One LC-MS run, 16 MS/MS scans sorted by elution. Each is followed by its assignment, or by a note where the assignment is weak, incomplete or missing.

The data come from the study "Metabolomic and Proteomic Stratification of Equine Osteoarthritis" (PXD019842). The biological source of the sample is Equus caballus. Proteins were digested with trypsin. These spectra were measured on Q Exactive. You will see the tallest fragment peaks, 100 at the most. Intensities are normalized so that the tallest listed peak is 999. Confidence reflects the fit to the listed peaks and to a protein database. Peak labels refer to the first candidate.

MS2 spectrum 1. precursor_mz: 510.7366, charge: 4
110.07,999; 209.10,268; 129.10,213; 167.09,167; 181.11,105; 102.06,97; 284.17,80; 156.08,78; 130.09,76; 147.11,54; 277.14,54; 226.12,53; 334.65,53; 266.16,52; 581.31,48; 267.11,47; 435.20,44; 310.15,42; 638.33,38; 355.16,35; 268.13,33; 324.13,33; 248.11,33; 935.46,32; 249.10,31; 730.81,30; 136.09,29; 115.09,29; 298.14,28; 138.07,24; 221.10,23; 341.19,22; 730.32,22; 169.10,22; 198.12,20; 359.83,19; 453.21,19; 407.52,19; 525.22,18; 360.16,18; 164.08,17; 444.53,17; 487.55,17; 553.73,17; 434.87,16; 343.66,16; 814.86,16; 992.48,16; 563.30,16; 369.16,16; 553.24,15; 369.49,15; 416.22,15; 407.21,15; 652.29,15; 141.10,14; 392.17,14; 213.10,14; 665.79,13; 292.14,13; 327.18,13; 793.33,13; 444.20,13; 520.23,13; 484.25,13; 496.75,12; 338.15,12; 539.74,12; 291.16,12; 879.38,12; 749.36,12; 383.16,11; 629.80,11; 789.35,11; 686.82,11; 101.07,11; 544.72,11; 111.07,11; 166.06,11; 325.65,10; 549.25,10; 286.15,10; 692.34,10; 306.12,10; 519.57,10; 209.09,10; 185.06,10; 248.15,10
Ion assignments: [(147.11, "y1 +K"), (284.17, "y2 +H"), (484.25, "y4 +AE"), (581.31, "y5 +P"), (291.16, "y5++"), (935.46, "y8 +PQE"), (629.80, "y10++ +EH(cam)"), (686.82, "y11++ +N"), (209.10, "b2 +HA"), (310.15, "b3 +T"), (277.14, "b5++ +KD"), (334.65, "b6++ +D"), (553.24, "b9++ +NEH(cam)"), (369.16, "b9+++"), (665.79, "b11++ +PQ"), (444.20, "b11+++"), (730.32, "b12++ +E"), (519.57, "b13+++ +P"), (129.10, "y1-H2O"), (130.09, "y1-NH3"), (266.16, "y2-H2O"), (563.30, "y5-H2O"), (692.34, "y6-H2O"), (793.33, "y13-NH3++"), (292.14, "b3-H2O"), (268.13, "b5-H2O++"), (325.65, "b6-H2O++"), (383.16, "b7-NH3++"), (544.72, "b9-NH3++"), (181.11, "a2"), (141.10, "PA-CO internal"), (169.10, "PA internal"), (198.12, "PQ-CO internal"), (226.12, "PQ internal"), (249.10, "EH-H2O internal"), (267.11, "EH internal"), (298.14, "EPA internal"), (306.12, "EH(cam)-H2O internal"), (324.13, "EH(cam) internal"), (338.15, "AEH internal"), (355.16, "PQE internal"), (416.22, "ATKD internal"), (435.20, "PAEH internal"), (652.29, "PQEPAE internal"), (101.07, "Q immonium"), (102.06, "E immonium"), (110.07, "H immonium"), (444.53, "b11+++ iso1"), (553.73, "b9++ iso1"), (730.81, "b12++ iso1")]
Hits:
1. HATKDDNEH(cam)PQEPAEHK | 0.45
2. HATKDDNEHPQE(cam)PAEHK | 0.15
3. HATKDDNE(cam)HPQEPAEHK | 0.15

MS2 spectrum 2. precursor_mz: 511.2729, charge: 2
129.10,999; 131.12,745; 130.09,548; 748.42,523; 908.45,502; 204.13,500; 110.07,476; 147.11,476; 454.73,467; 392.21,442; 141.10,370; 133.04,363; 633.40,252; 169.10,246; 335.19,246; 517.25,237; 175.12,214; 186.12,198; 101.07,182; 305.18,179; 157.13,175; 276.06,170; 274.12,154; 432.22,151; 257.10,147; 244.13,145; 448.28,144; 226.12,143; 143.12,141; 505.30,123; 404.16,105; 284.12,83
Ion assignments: no ion series assigned
Hits: unidentified

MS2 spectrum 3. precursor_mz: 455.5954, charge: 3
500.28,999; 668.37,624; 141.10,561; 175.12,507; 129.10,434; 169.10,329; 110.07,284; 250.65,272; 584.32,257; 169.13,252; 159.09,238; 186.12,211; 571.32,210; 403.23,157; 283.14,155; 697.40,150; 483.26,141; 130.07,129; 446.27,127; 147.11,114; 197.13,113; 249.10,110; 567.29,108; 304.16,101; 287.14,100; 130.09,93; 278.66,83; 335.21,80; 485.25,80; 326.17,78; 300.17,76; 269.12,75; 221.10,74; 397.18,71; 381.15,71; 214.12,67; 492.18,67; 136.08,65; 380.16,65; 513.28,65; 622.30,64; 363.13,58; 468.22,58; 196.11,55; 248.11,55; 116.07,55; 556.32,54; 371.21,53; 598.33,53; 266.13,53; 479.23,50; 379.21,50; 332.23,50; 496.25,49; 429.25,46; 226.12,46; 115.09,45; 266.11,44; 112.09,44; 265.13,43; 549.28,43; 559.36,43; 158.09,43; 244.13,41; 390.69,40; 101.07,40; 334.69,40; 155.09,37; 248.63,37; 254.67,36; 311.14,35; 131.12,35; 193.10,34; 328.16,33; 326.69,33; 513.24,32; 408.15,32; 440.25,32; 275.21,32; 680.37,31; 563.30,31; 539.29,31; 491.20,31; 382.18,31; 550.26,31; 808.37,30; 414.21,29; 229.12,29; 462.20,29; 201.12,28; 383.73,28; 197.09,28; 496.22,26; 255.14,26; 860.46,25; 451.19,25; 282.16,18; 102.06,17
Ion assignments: no ion series assigned
Hits: no peptide assigned

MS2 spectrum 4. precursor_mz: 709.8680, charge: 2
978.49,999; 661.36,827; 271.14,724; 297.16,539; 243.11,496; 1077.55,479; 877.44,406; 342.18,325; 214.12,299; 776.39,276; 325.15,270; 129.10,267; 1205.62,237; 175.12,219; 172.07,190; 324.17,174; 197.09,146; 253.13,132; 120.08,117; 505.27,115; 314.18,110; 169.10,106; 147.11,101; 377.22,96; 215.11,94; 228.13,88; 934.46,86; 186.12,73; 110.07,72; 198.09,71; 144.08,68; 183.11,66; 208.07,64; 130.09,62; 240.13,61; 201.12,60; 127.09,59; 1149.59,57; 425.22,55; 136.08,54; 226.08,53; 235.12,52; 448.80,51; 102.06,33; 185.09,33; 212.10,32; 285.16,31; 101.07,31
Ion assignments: [(175.12, "y1 +R"), (377.22, "y3 +TT"), (505.27, "y4 +Q"), (661.36, "y6 +GV"), (776.39, "y7 +D"), (877.44, "y8 +T"), (978.49, "y9 +T"), (1077.55, "y10 +V"), (1205.62, "y12 +GA"), (214.12, "b2 +VN"), (271.14, "b3 +G"), (342.18, "b4 +A"), (197.09, "b2-NH3"), (253.13, "b3-H2O"), (324.17, "b4-H2O"), (325.15, "b4-NH3"), (186.12, "a2"), (314.18, "a4"), (144.08, "NG-CO internal"), (172.07, "NG internal"), (183.11, "VT-H2O internal"), (201.12, "VT internal"), (228.13, "VQ internal"), (243.11, "NGA internal"), (285.16, "GVQ internal"), (101.07, "Q immonium")]
Hits:
1. VNGAVTTDGVQTTR | 0.75

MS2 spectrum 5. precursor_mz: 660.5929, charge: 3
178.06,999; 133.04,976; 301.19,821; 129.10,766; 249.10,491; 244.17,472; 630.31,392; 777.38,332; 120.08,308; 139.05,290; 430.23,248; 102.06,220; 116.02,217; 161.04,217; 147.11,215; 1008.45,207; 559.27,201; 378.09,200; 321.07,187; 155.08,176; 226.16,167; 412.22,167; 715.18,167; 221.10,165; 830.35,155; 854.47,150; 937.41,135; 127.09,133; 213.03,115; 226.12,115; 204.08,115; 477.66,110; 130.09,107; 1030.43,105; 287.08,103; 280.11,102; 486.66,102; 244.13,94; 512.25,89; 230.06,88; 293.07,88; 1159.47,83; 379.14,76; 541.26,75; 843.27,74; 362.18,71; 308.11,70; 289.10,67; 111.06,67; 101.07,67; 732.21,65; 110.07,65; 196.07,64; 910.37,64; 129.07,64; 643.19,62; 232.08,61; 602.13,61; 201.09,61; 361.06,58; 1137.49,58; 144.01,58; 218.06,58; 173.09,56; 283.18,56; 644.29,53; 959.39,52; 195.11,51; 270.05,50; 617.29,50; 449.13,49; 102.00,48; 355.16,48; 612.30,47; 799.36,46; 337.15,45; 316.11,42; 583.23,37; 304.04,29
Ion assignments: [(147.11, "y1 +K"), (244.17, "y2 +P"), (301.19, "y3 +G"), (430.23, "y4 +E"), (559.27, "y5 +E"), (630.31, "y6 +A"), (777.38, "y7 +F"), (937.41, "y8 +C(cam)"), (1008.45, "y9 +A"), (1137.49, "y10 +E"), (830.35, "y15++"), (910.37, "y16++ +C(cam)"), (321.07, "b2 +C(cam)C(cam)"), (378.09, "b3 +G"), (449.13, "b4 +A"), (715.18, "b6 +E(na)D"), (843.27, "b7 +K"), (486.66, "b8++ +E"), (129.10, "y1-H2O"), (130.09, "y1-NH3"), (226.16, "y2-H2O"), (283.18, "y3-H2O"), (412.22, "y4-H2O"), (541.26, "y5-H2O"), (612.30, "y6-H2O"), (477.66, "b8-H2O++"), (133.04, "a1"), (293.07, "a2"), (101.07, "GA-CO internal"), (127.09, "GP-CO internal"), (129.07, "GA internal"), (155.08, "GP internal"), (173.09, "EA-CO internal"), (201.09, "EA internal"), (204.08, "AC(cam)-CO internal"), (218.06, "C(cam)G internal"), (232.08, "AC(cam) internal"), (244.13, "DK internal"), (280.11, "C(cam)F-CO internal"), (289.10, "C(cam)GA internal"), (308.11, "C(cam)F internal"), (316.11, "EEG internal"), (379.14, "AC(cam)F internal"), (102.06, "E immonium"), (120.08, "F immonium")]
Hits:
1. C(cam)C(cam)GAEDKEAC(cam)FAEEGPK, carrying a sodium ion in place of a proton (+21.982 Da) at an undetermined site | 0.90

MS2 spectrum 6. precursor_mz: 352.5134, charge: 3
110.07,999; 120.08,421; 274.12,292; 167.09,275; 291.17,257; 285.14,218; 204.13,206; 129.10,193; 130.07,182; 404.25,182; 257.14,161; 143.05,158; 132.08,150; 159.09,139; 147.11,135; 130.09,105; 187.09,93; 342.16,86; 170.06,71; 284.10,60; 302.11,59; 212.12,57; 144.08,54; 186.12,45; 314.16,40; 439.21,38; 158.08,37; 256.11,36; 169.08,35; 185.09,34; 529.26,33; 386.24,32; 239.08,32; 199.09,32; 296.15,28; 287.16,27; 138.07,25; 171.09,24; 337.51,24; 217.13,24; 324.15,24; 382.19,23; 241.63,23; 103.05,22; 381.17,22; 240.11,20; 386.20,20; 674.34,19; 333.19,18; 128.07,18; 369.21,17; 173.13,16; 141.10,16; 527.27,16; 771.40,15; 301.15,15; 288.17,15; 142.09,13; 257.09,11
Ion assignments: [(147.11, "y1 +K"), (333.19, "y2 +W"), (527.27, "y3 +H(cam)"), (674.34, "y4 +F"), (771.40, "y5 +P"), (386.20, "y5++"), (285.14, "b2 +HF"), (382.19, "b3 +P"), (529.26, "b4 +F"), (129.10, "y1-H2O"), (130.09, "y1-NH3"), (257.14, "a2"), (314.16, "FH(cam)-CO internal"), (342.16, "FH(cam) internal"), (381.17, "H(cam)W internal"), (439.21, "PFH(cam) internal"), (110.07, "H immonium"), (120.08, "F immonium"), (159.09, "W immonium")]
Hits:
1. HFPFH(cam)WK | 0.75

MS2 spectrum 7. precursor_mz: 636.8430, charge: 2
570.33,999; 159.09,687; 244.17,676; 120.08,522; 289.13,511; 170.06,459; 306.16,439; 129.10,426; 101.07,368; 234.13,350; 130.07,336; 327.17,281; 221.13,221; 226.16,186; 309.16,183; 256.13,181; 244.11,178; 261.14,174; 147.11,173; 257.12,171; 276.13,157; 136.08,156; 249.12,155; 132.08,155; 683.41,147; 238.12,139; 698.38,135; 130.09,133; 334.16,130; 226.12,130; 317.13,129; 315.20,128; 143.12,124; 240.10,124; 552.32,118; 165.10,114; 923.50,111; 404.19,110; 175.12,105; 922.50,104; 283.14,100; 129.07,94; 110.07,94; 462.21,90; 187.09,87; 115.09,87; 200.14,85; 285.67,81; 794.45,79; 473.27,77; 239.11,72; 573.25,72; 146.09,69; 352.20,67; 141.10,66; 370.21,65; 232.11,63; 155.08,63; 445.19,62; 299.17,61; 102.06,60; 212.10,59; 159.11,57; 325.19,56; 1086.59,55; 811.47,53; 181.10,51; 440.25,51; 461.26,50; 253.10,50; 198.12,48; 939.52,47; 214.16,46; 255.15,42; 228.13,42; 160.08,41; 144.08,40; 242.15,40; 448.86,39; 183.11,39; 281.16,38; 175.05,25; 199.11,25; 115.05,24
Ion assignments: [(147.11, "y1 +K"), (244.17, "y2 +P"), (315.20, "y3 +A"), (473.27, "y5 +GT"), (570.33, "y6 +P"), (285.67, "y6++"), (683.41, "y7 +I"), (811.47, "y8 +Q"), (939.52, "y9 +Q"), (1086.59, "y10 +F"), (334.16, "b2 +WF"), (462.21, "b3 +Q"), (129.10, "y1-H2O"), (130.09, "y1-NH3"), (226.16, "y2-H2O"), (228.13, "y5-H2O++"), (552.32, "y6-H2O"), (794.45, "y8-NH3"), (922.50, "y9-NH3"), (461.26, "y9-H2O++"), (445.19, "b3-NH3"), (573.25, "b4-NH3"), (306.16, "a2"), (238.12, "PGT-H2O internal"), (256.13, "PGT internal"), (327.17, "PGTA internal"), (370.21, "QQI internal"), (404.19, "FQQ internal"), (101.07, "Q immonium"), (120.08, "F immonium"), (159.09, "W immonium"), (923.50, "y9-NH3 iso1")]
Hits:
1. WFQQIPGTAPK | 0.99
Modified residues: none
Calculated monoisotopic mass: 1271.6663 Da

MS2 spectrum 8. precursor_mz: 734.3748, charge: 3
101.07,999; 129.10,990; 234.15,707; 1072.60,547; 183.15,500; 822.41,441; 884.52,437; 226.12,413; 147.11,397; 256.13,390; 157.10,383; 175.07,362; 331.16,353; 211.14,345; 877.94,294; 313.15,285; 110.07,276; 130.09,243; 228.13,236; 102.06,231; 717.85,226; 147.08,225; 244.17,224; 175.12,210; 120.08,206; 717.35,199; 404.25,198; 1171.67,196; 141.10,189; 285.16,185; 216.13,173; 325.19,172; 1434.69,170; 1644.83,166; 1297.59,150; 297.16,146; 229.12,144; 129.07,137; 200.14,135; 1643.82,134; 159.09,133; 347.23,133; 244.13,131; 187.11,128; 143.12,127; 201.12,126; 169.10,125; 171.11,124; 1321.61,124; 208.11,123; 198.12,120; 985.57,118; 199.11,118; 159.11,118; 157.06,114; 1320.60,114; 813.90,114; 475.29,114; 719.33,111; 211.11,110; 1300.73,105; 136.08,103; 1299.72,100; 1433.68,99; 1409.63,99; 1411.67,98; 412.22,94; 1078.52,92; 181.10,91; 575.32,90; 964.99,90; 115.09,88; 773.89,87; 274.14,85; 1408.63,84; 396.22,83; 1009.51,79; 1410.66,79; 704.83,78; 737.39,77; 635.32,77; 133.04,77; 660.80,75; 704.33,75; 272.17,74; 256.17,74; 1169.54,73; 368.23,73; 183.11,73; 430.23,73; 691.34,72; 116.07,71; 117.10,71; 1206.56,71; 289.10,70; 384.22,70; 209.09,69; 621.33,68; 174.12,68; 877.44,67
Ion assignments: [(147.11, "y1 +K"), (234.15, "y2 +S"), (347.23, "y3 +L"), (404.25, "y4 +G"), (475.29, "y5 +A"), (635.32, "y6 +C(cam)"), (1206.56, "y10"), (1320.60, "y11 +N"), (660.80, "y11++"), (1433.68, "y12 +L"), (717.35, "y12++"), (773.89, "y13++ +I"), (1643.82, "y14 +P"), (822.41, "y14++"), (175.07, "b2 +SS"), (274.14, "b3 +V"), (331.16, "b4 +G"), (430.23, "b5 +V"), (129.10, "y1-H2O"), (130.09, "y1-NH3"), (216.13, "y2-H2O"), (813.90, "y14-NH3++"), (877.44, "y15-H2O++"), (877.94, "y15-NH3++"), (157.06, "b2-H2O"), (256.13, "b3-H2O"), (313.15, "b4-H2O"), (412.22, "b5-H2O"), (147.08, "a2"), (226.12, "SVG-H2O internal"), (244.13, "SVG internal"), (256.17, "VGV internal"), (285.16, "GVQ internal"), (289.10, "C(cam)AG internal"), (325.19, "VQP internal"), (384.22, "VGVQ internal"), (101.07, "Q immonium"), (102.06, "E immonium"), (110.07, "H immonium"), (120.08, "F immonium"), (133.04, "C(cam) immonium"), (717.85, "y12++ iso1"), (1321.61, "y11 iso1"), (1434.69, "y12 iso1"), (1644.83, "y14 iso1")]
Hits:
1. SSVGVQPILNEH(cam)TFC(cam)AGLSK | 0.60
2. SSVGVQPILNE(cam)HTFC(cam)AGLSK | 0.15

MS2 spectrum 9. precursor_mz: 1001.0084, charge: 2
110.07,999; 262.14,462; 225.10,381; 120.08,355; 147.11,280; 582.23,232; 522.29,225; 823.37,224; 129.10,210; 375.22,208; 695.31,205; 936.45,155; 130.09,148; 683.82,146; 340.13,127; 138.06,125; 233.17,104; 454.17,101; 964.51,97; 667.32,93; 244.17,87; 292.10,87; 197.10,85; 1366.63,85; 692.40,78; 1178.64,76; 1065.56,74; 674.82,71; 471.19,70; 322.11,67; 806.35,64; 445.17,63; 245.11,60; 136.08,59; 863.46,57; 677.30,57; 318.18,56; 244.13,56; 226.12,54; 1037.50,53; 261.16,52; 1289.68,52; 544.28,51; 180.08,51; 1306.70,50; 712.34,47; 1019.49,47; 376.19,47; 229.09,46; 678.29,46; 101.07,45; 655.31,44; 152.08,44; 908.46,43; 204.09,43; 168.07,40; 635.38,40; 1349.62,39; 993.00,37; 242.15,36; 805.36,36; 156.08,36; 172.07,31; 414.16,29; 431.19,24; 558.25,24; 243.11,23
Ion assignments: [(147.11, "y1 +K"), (262.14, "y2 +D"), (375.22, "y3 +I"), (522.29, "y4 +F"), (635.38, "y5 +L"), (692.40, "y6 +G"), (863.46, "y8 +GN"), (964.51, "y9 +T"), (1065.56, "y10 +T"), (1178.64, "y11 +L"), (1306.70, "y12 +Q"), (225.10, "b2 +HS"), (340.13, "b3 +D"), (454.17, "b4 +N"), (582.23, "b5 +Q"), (695.31, "b6 +L"), (823.37, "b7 +Q"), (936.45, "b8 +L"), (1037.50, "b9 +T"), (655.31, "b12++ +TGN"), (1366.63, "b13 +G"), (683.82, "b13++"), (129.10, "y1-H2O"), (130.09, "y1-NH3"), (244.13, "y2-H2O"), (245.11, "y2-NH3"), (1289.68, "y12-NH3"), (322.11, "b3-H2O"), (677.30, "b6-H2O"), (678.29, "b6-NH3"), (805.36, "b7-H2O"), (806.35, "b7-NH3"), (1019.49, "b9-H2O"), (1349.62, "b13-NH3"), (674.82, "b13-H2O++"), (197.10, "a2"), (667.32, "a6"), (908.46, "a8"), (172.07, "GN internal"), (229.09, "GNG internal"), (233.17, "LF-CO internal"), (242.15, "QL internal"), (243.11, "NQ internal"), (261.16, "LF internal"), (318.18, "GLF internal"), (376.19, "FID internal"), (445.17, "SDNQ internal"), (101.07, "Q immonium"), (110.07, "H immonium"), (120.08, "F immonium")]
Hits:
1. HSDNQLQLTTGNGLFIDK | 0.99
Modified residues: none
Calculated monoisotopic mass: 1999.9963 Da

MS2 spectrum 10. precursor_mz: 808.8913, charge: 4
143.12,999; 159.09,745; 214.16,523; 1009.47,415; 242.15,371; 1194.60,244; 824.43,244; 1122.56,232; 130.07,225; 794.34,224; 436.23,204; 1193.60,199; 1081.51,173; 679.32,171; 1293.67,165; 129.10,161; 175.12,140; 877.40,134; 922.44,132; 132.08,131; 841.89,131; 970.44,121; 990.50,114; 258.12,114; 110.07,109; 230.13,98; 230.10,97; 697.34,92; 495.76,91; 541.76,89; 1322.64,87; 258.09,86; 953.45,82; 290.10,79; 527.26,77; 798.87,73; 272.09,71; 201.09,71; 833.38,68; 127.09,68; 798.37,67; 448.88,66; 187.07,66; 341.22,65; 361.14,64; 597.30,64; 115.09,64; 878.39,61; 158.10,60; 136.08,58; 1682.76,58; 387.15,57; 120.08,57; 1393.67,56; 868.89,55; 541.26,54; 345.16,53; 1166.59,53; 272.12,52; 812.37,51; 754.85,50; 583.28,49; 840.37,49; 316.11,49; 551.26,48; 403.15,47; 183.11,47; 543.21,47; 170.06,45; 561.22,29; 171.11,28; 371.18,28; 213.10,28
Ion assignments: [(175.12, "y1 +R"), (436.23, "y3 +FN"), (551.26, "y4 +D"), (679.32, "y5 +Q"), (794.34, "y6 +D"), (922.44, "y7 +K"), (1009.47, "y8 +S"), (1122.56, "y9 +L"), (1193.60, "y10 +A"), (597.30, "y10++"), (1322.64, "y11 +E"), (1393.67, "y12 +A"), (697.34, "y12++"), (754.85, "y13++ +D"), (798.37, "y14++ +S"), (1682.76, "y15 +S"), (841.89, "y15++"), (877.40, "y16++ +A"), (970.44, "y17++ +W"), (171.11, "b1 +(cam)-L"), (242.15, "b2 +A"), (341.22, "b3 +V"), (824.43, "b8"), (1081.51, "b10 +PC(cam)"), (541.26, "b10++"), (1194.60, "b11 +L"), (1293.67, "b12 +V"), (833.38, "y15-NH3++"), (868.89, "y16-NH3++"), (143.12, "a1"), (214.16, "a2"), (1166.59, "a11"), (187.07, "DA internal"), (201.09, "AE internal"), (230.10, "PC(cam)-CO internal"), (230.13, "WA-CO internal"), (258.09, "PC(cam) internal"), (258.12, "WA internal"), (272.09, "SSD-H2O internal"), (272.12, "AEA internal"), (290.10, "SSD internal"), (316.11, "DAE internal"), (345.16, "WAS internal"), (361.14, "ASSD internal"), (371.18, "PC(cam)L internal"), (387.15, "DAEA internal"), (403.15, "SDAE internal"), (110.07, "H immonium"), (120.08, "F immonium"), (159.09, "W immonium"), (798.87, "y14++ iso1")]
Hits:
1. (cam)-LAVTTHGSPC(cam)LVWASSDAEALSKDQDFNR | 0.80

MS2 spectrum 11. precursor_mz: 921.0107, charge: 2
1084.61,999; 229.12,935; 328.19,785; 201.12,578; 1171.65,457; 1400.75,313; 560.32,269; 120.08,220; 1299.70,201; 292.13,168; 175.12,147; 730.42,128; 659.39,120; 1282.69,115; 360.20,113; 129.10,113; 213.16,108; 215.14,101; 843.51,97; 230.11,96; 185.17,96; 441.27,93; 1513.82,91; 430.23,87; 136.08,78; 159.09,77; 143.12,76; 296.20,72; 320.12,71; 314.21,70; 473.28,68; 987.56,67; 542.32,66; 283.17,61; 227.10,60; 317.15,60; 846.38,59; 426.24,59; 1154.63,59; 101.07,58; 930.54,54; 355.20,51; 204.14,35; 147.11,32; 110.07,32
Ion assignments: [(175.12, "y1 +R"), (360.20, "y3 +GQ"), (473.28, "y4 +L"), (560.32, "y5 +S"), (659.39, "y6 +V"), (730.42, "y7 +A"), (843.51, "y8 +L"), (930.54, "y9 +S"), (987.56, "y10 +G"), (1084.61, "y11 +P"), (1171.65, "y12 +S"), (1299.70, "y13 +Q"), (1400.75, "y14 +T"), (229.12, "b2 +DI"), (328.19, "b3 +V"), (441.27, "b4 +L"), (542.32, "b5 +T"), (1282.69, "y13-NH3"), (201.12, "a2"), (185.17, "IV-CO internal"), (213.16, "IV internal"), (215.14, "LT internal"), (230.11, "TQ internal"), (296.20, "VLT-H2O internal"), (314.21, "VLT internal"), (317.15, "TQS internal"), (355.20, "PGSL internal"), (426.24, "PGSLA internal"), (430.23, "LTQS internal"), (101.07, "Q immonium")]
Hits:
1. DIVLTQSPGSLAVSLGQR | 0.75

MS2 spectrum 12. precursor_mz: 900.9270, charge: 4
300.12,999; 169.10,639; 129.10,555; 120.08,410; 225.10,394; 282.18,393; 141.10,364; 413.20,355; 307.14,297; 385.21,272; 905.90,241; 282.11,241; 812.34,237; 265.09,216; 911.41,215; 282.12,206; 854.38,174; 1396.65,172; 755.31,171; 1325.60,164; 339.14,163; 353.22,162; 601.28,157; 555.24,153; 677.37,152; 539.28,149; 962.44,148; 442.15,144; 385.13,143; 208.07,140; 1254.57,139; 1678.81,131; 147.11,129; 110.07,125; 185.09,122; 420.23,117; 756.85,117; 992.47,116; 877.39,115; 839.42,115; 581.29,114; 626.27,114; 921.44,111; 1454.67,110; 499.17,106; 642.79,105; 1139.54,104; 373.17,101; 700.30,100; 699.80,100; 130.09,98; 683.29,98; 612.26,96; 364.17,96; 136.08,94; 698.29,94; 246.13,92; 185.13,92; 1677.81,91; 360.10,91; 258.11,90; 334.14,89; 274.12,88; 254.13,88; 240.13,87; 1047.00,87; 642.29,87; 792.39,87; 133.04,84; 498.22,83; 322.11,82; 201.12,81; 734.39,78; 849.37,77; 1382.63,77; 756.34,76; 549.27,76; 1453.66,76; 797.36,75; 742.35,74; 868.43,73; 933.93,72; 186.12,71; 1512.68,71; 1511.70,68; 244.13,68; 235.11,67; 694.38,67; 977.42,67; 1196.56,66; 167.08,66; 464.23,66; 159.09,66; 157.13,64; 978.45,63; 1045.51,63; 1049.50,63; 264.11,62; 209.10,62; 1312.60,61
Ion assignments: no ion series assigned
Hits: unidentified

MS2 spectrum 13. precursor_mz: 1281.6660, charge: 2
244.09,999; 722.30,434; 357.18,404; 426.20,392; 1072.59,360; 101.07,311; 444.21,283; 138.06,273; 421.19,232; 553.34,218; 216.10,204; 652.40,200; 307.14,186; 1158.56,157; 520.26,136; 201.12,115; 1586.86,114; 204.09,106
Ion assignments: [(307.14, "y2 +C(cam)K"), (421.19, "y3 +N"), (520.26, "y4 +V"), (1072.59, "y9"), (244.09, "b2 +(cam)-AD"), (357.18, "b3 +L"), (444.21, "b4 +S"), (722.30, "b6 +YD"), (426.20, "b4-H2O"), (101.07, "a1"), (216.10, "a2"), (201.12, "LS internal"), (553.34, "PKDIV internal"), (652.40, "PKDIVV internal")]
Hits:
1. (cam)-ADLSYDVGVSALEIPKDIVVNC(cam)K | 0.40

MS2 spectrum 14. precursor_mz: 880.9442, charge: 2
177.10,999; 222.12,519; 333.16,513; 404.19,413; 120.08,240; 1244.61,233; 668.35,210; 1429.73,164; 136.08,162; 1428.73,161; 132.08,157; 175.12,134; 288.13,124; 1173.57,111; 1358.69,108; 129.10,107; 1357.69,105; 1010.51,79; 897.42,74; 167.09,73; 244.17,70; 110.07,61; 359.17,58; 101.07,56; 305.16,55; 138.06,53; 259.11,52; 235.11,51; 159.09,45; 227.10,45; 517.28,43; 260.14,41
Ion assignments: [(175.12, "y1 +R"), (668.35, "y5"), (897.42, "y7 +ND"), (1010.51, "y8 +L"), (1173.57, "y9 +Y"), (1244.61, "y10 +A"), (1357.69, "y11 +I"), (1428.73, "y12 +A"), (333.16, "b2 +(cam)-FQ"), (404.19, "b3 +A"), (517.28, "b4 +I"), (177.10, "a1"), (305.16, "a2"), (235.11, "AY internal"), (101.07, "Q immonium"), (120.08, "F immonium"), (136.08, "Y immonium"), (1358.69, "y11 iso1"), (1429.73, "y12 iso1")]
Hits:
1. (cam)-FQAIAYLNDQAFFR | 0.70

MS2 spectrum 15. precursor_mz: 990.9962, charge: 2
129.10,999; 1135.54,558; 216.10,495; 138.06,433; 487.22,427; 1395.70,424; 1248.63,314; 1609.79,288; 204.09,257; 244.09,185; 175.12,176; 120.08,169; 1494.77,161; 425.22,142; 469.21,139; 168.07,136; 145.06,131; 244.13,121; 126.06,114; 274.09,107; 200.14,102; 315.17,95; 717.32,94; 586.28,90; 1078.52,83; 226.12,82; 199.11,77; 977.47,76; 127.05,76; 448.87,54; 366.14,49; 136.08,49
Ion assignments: [(175.12, "y1 +R"), (425.22, "y3 +YS"), (717.32, "y5 +YE"), (977.47, "y7 +FL"), (1078.52, "y8 +T"), (1135.54, "y9 +G"), (1248.63, "y10 +L"), (1395.70, "y11 +F"), (1494.77, "y12 +V"), (1609.79, "y13 +D"), (244.09, "b2 +(cam)-DA"), (487.22, "b4 +KD"), (586.28, "b5 +V"), (469.21, "b4-H2O"), (145.06, "a1"), (216.10, "a2"), (200.14, "AK internal"), (244.13, "KD internal"), (315.17, "AKD internal"), (120.08, "F immonium"), (136.08, "Y immonium")]
Hits:
1. (cam)-DAKDVFLGTFLYEYSR | 0.65
2. D(cam)AKDVFLGTFLYEYSR | 0.05

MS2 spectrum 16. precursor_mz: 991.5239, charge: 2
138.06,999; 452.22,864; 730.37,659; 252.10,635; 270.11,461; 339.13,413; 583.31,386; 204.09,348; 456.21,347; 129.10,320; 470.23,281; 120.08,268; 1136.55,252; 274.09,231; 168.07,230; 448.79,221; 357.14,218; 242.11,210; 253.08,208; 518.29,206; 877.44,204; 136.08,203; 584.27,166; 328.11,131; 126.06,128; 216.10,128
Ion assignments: [(518.29, "y4"), (730.37, "y6 +PD"), (877.44, "y7 +F"), (270.11, "b2 +(cam)-DP"), (357.14, "b3 +S"), (470.23, "b4 +I"), (583.31, "b5 +I"), (129.10, "y1-H2O"), (252.10, "b2-H2O"), (339.13, "b3-H2O"), (452.22, "b4-H2O"), (242.11, "a2"), (328.11, "PDD internal"), (456.21, "PDDK internal"), (584.27, "PDDKQ internal"), (120.08, "F immonium"), (136.08, "Y immonium")]
Hits:
1. (cam)-DPSIILFVYFPDDKQK | 0.25
2. D(cam)PSIILFVYFPDDKQK | 0.10